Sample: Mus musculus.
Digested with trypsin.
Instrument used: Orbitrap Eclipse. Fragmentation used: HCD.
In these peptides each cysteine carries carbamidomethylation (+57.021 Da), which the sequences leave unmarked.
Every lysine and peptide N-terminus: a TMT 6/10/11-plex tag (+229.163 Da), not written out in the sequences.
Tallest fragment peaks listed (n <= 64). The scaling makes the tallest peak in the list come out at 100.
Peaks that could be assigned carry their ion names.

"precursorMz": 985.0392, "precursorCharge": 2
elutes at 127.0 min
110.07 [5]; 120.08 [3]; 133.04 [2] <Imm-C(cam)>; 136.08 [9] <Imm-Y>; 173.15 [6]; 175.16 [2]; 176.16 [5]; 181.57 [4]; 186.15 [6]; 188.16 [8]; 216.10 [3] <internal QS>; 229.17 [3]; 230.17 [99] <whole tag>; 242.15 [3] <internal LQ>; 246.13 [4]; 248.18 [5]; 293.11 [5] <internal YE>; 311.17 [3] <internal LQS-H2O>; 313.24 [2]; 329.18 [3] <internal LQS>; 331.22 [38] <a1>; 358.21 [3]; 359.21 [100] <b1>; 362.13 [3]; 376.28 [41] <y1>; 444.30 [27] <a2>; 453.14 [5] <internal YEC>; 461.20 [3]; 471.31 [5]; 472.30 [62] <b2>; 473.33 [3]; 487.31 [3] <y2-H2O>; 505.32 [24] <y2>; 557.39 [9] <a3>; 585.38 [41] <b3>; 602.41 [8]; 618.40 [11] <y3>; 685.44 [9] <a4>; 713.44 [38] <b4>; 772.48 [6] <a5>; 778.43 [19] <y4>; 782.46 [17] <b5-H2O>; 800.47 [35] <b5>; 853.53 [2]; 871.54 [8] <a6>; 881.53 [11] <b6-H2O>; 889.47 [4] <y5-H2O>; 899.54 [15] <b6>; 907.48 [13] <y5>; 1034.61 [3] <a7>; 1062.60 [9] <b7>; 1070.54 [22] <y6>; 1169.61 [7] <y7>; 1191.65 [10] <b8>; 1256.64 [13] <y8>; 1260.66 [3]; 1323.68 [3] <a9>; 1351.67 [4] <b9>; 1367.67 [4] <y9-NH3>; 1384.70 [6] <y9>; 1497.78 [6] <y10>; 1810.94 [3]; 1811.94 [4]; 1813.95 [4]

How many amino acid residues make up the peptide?
It has 12 residues.

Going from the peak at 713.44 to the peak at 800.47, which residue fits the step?
The gap amounts to 87.03; the matching residue is serine (S) at residue mass 87.03.

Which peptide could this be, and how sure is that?
EILQSVYECIEK (99%)

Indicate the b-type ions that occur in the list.
b1, b2, b3, b4, b5, b6, b7, b8 and b9.

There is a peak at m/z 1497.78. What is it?
The ion at m/z 1497.78 is y10, corresponding to the last 10 residues (LQSVYECIEK), charge 1+.